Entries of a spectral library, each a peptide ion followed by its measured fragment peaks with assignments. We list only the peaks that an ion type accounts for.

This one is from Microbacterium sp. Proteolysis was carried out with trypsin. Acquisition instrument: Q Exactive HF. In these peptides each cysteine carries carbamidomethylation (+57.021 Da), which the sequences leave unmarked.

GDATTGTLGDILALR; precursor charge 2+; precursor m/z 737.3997
145.097	4	int(AT-CO)
155.082	8	int(AT-H2O)
159.077	7	int(TG)
173.056	13	b_2
173.092	10	int(AT)
175.120	30	y_1
185.092	21	int(TT-H2O)
203.103	4	int(TT)
216.099	9	a_3
244.093	25	b_3
288.203	12	y_2
327.130	20	b_4-H2O
345.140	17	b_4
359.241	17	y_3
428.178	18	b_5-H2O
472.325	15	y_4
585.407	37	y_5
586.247	4	b_7-H2O
700.433	12	y_6
757.457	93	y_7
870.544	49	y_8
971.593	35	y_9
1010.600	11	y_10-H2O
1028.611	100	y_10
1111.650	16	y_11-H2O
1129.657	66	y_11
1230.707	9	y_12
Estimated probability: 99%

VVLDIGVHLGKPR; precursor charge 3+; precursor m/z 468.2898
110.072	12	immonium H
171.149	100	a_2
175.119	4	y_1
185.165	5	int(VL-CO)
199.144	35	b_2
201.124	9	int(LD-CO)
213.160	3	int(VL)
223.155	2	int(HL-CO)
229.119	9	int(LD)
237.135	1	int(VH)
251.151	4	int(HL)
255.145	1	y_2-NH3
272.172	14	y_2
286.141	7	int(DIG)
294.157	2	int(GVH)
328.187	5	int(VLD)
354.217	4	y_6^2
385.208	4	int(DIGV)
399.224	5	int(LDIG)
407.241	3	int(IGVH)
432.263	1	y_8^2
457.289	27	y_4
488.808	4	y_9^2
546.320	2	y_10^2
570.374	17	y_5
602.862	4	y_11^2
707.432	26	y_6
806.501	4	y_7
863.523	15	y_8
976.616	3	y_9
1091.627	2	y_10
Estimated probability: 99%

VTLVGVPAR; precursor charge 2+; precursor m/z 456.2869
70.066	51	immonium P
72.081	70	immonium V
86.097	100	immonium L/I
129.102	4	int(VG-CO)
157.097	3	int(VG)
158.092	14	y_1-NH3
169.133	4	int(VP-CO)
173.129	31	a_2
175.119	27	y_1
183.113	26	b_2-H2O
185.165	26	int(LV-CO)
187.144	15	int(TL-CO)
197.129	8	int(VP)
201.124	25	b_2
213.160	9	int(LV)
215.139	13	int(TL)
296.197	46	b_3-H2O
314.206	3	b_3
326.182	17	y_3-NH3
343.210	18	y_3
442.279	4	y_4
499.298	95	y_5
598.366	54	y_6
711.450	30	y_7
812.496	4	y_8
Estimated probability: 99%